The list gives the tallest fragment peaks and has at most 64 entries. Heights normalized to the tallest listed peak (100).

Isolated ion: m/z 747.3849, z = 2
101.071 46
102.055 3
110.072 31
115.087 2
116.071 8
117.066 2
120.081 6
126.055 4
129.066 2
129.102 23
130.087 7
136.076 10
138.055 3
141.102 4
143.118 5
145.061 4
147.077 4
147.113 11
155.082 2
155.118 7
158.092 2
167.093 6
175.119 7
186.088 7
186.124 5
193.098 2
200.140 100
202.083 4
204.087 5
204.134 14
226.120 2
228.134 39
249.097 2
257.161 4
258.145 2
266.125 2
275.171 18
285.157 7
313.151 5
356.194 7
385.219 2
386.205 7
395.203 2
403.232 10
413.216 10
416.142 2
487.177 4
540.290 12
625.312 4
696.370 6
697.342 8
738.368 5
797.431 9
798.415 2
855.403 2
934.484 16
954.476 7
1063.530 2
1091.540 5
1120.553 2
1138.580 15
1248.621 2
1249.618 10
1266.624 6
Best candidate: (cam)-AVQGFHTGVHQAGK (moderate, 80%)
Ion assignments:
* 101.071 = a1
* 110.072 = immonium H
* 120.081 = immonium F
* 129.066 = b1
* 129.102 = y1-H2O
* 130.087 = y1-NH3
* 147.113 = y1
* 158.092 = int. QG-CO
* 186.088 = int. QG
* 186.124 = y2-H2O
* 200.140 = a2
* 204.134 = y2
* 228.134 = b2
* 257.161 = y3-H2O
* 258.145 = y3-NH3
* 266.125 = int. HQ
* 275.171 = y3
* 285.157 = int. VQG
* 356.194 = b3
* 385.219 = y4-H2O
* 386.205 = y4-NH3
* 395.203 = b4-H2O
* 403.232 = y4
* 413.216 = b4
* 540.290 = y5
* 625.312 = y12-NH3 2+
* 696.370 = y7
* 697.342 = b6
* 738.368 = precursor-H2O 2+
* 797.431 = y8
* 855.403 = b8
* 934.484 = y9
* 954.476 = b9
* 1063.530 = y10-H2O
* 1091.540 = b10
* 1120.553 = y11-H2O
* 1138.580 = y11
* 1248.621 = y12-H2O
* 1249.618 = y12-NH3
* 1266.624 = y12

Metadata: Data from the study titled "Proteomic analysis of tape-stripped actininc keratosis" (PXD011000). The specimen is from Homo sapiens. Digestion of the proteins employed trypsin. Instrument: Q Exactive; fragmentation: HCD.